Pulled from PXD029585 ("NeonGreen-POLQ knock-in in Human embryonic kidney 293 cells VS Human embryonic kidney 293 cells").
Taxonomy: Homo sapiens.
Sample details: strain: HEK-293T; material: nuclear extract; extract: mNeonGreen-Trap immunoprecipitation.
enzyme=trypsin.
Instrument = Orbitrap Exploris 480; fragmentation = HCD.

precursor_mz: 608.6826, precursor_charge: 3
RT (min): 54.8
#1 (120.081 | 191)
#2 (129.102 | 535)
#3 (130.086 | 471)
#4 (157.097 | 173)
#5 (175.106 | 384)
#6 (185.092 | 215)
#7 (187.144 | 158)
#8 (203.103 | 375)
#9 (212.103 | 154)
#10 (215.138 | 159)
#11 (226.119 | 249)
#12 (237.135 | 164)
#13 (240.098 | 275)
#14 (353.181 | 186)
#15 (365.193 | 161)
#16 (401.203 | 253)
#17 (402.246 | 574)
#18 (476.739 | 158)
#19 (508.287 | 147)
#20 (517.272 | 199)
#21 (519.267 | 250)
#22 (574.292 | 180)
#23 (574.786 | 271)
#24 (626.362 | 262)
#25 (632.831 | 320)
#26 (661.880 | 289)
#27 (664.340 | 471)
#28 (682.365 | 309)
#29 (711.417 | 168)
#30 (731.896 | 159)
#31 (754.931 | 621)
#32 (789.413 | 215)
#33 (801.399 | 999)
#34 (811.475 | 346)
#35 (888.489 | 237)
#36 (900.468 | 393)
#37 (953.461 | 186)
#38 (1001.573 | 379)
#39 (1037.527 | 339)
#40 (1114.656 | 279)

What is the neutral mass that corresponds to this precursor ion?
That works out to 1823.026 Da: (m/z − 1.00728) × 3.

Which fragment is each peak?
* 129.10 = y1-H2O
* 130.09 = y1-NH3
* 175.11 = a2
* 185.09 = b2-H2O
* 203.10 = b2
* 626.36 = y11^2+
* 661.88 = y12^2+
* 711.42 = y13^2+
* 754.93 = y14^2+
* 811.48 = y15^2+
* 888.49 = y8
* 1001.57 = y9
* 1114.66 = y10

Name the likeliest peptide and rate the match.
TTISVAHLLAARQDLSK - secure, 99%
Probably co-isolated: QEILENKDVVVQHVHFDGLGR (4+), giving y4 402.25, y5 517.27, y6 664.34, y7 801.40, y8 900.47, y9 1037.53